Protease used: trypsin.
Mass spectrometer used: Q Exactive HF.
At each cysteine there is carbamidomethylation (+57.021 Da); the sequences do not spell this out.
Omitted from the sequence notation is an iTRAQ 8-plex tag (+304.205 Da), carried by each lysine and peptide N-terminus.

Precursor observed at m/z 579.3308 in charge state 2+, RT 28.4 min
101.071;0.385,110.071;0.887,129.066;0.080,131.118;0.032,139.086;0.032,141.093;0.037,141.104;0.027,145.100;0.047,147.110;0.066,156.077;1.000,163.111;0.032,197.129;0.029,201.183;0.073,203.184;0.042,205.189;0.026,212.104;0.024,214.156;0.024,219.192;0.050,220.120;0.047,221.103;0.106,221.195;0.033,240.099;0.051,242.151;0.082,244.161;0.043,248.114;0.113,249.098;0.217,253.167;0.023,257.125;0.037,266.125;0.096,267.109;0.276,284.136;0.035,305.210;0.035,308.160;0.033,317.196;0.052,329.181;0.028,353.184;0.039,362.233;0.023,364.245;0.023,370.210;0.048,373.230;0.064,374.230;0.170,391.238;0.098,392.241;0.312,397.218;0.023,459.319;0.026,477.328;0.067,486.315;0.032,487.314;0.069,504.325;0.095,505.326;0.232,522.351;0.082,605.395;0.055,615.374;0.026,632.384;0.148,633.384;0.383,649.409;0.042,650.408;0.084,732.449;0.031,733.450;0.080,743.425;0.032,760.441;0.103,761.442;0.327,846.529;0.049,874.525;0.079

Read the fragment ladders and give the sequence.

With a charge of 2+, the precursor at m/z 579.3308 amounts to 1156.647 Da as a neutral molecule.

y ions in order from the C-terminus, measured from water plus a proton (19.018):
y1 156.077: +137.059 = H
y2 284.136: +128.059 = Q
y3 397.218: +113.082 = L/I
The last y ion falls 760.44 short of MH+, which corresponds to a gap that this step does not resolve

We read the b series from the N-terminus, starting from a proton (1.007):
b1 392.241: +391.234 = S with the terminal +304.21
b2 505.326: +113.085 = L/I
b3 633.384: +128.058 = Q
b4 761.442: +128.058 = Q
b5 874.525: +113.083 = L/I
Gap from the last b ion to MH+ - H2O: 265.12 = a gap, perhaps H + Q

Match: SLQQLQH, calculated mass 1156.651 Da. The ladders do not distinguish L from I.

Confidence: very strong
Assigned peaks:
- imm. Q, 101.071
- imm. H, 110.071
- y1+, 156.077
- int LQ-CO, 214.156
- int LQ, 242.151
- int QQ, 257.125
- y2-H2O+, 266.125
- y2-NH3+, 267.109
- y2+, 284.136
- tag ion, 305.210
- a1+, 364.245
- int LQQ, 370.210
- b1+, 392.241
- y3+, 397.218
- a2+, 477.328
- b2-H2O+, 487.314
- b2+, 505.326
- a3+, 605.395
- b3-H2O+, 615.374
- b3+, 633.384
- a4+, 733.450
- b4-H2O+, 743.425
- b4+, 761.442
- a5+, 846.529
- b5+, 874.525